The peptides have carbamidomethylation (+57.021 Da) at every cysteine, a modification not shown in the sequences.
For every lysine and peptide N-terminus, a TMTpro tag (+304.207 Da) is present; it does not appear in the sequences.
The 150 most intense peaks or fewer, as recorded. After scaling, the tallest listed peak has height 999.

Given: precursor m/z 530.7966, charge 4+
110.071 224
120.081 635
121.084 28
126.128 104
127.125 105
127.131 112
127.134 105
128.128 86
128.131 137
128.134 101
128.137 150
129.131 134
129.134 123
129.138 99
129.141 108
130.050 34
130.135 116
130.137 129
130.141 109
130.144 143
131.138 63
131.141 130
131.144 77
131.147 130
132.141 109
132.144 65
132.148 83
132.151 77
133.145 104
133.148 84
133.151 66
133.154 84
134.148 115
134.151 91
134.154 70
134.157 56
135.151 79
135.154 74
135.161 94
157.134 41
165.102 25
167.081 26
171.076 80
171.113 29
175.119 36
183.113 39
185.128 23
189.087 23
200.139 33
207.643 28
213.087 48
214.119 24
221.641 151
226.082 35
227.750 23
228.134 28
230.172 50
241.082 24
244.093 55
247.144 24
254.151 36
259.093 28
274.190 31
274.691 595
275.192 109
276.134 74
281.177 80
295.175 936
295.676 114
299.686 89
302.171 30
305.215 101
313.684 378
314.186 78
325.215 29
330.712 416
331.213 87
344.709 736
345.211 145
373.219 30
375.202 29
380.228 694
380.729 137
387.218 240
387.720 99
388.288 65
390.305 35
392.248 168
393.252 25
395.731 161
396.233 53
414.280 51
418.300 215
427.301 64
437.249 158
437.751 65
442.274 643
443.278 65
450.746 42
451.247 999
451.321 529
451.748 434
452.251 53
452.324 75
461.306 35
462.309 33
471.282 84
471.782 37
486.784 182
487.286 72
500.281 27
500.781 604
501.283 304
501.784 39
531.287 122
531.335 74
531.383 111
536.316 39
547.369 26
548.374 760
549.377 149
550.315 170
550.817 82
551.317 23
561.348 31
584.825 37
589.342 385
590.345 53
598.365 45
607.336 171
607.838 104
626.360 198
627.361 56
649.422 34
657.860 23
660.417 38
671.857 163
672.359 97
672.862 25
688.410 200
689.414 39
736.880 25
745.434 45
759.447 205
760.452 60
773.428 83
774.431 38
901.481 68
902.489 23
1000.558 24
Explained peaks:
451.247: b5++
548.374: y2
120.081: Imm-F
500.781: b6++
274.691: y2++
451.321: y1
451.748: b5++ isotope
313.684: b3++
501.283: b6++ isotope
387.218: b4++
110.071: Imm-H
626.360: b3
607.336: b8++
550.315: b7++
392.248: b1
671.857: b9++
128.137: reporter
549.377: y2 isotope
130.144: reporter
128.131: reporter
129.131: reporter
131.141: reporter
131.147: reporter
130.137: reporter
129.134: reporter
130.135: reporter
134.148: reporter
127.131: reporter
132.141: reporter
275.192: y2++ isotope
130.141: reporter
129.141: reporter
127.134: reporter
127.125: reporter
126.128: reporter
607.838: b8++ isotope
133.145: reporter
305.215: intact tag
128.134: reporter
387.720: b4++ isotope
129.138: reporter
672.359: b9++ isotope
135.161: reporter
134.151: reporter
128.128: reporter
133.154: reporter
133.148: reporter
773.428: b4
132.148: reporter
550.817: b7++ isotope
135.151: reporter
314.186: b3++ isotope
132.151: reporter
131.144: reporter
452.324: y1 isotope
135.154: reporter
276.134: int. FQ
134.154: reporter
901.481: b5
133.151: reporter
132.144: reporter
131.138: reporter
760.452: y4-H2O
134.157: reporter
627.361: b3 isotope
244.093: int. NE
452.251: b5++ 2nd isotope
745.434: a4
598.365: a3
501.784: b6++ 2nd isotope
774.431: b4 isotope
461.306: a2
226.082: int. NE-H2O
649.422: y3
200.139: int. QV-CO
325.215: y3++
375.202: int. FQV
259.093: int. EE
121.084: Imm-F isotope
228.134: int. QV
672.862: b9++ 2nd isotope
393.252: b1 isotope
214.119: int. VN
241.082: int. EE-H2O
1000.558: b6
902.489: b5 isotope
551.317: b7++ 2nd isotope
Possible identities: {"SPHFQVVNEETPK": 0.99}
Modifications: only the fixed ones
Elemental formula: C83[13C]14H152N20[15N]4O28
Calculated mass: 2119.1559 Da
Mass error: +0.7 ppm
Matched intensity: 61%
Bonds covered: 11 of 12
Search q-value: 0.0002
Source protein: Rab GTPase-activating protein 1 (RABGAP1, Q9Y3P9)
Location: 389-401
Neutral mass: 2119.157 Da

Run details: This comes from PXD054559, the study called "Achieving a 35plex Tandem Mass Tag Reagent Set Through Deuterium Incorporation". The sample under study is from Homo sapiens. The study extends TMTpro isobaric tagging to a 35-plex set by adding deuterium-containing reporter variants, normalising non-deuterated and deuterated channels as separate sub-plexes joined by a bridge channel. The approach was applied to compare protein expression between human cell lines and to a cysteine chemoproteomics experiment for compounds binding Pin1 cysteine-113. Sample conditions: material: cells. The protease used was trypsin. Fragmentation = HCD.